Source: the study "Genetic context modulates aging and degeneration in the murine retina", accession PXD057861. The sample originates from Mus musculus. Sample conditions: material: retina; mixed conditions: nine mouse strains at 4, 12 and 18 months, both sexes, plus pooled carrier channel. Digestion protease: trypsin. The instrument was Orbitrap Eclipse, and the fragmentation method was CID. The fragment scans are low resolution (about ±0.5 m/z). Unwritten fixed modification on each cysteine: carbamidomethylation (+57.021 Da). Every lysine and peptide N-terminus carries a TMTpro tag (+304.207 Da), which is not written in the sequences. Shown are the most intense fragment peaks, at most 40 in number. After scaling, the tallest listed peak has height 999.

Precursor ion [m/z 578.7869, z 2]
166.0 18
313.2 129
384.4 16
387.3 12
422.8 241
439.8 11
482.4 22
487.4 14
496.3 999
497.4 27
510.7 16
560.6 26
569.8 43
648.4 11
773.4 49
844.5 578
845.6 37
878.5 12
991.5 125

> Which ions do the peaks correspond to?
y2 313.2
b4 773.4
b5 844.5
b6 991.5
p-H2O 2+ 569.8
b5 M+1 845.6

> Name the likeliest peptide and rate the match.
MSSYAFF, 98%

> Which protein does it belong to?
High mobility group protein B1 (Hmgb1, P63158), residues 13 to 19; number of other genes with the same peptide: 1.

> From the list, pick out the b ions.
b4, b5 and b6.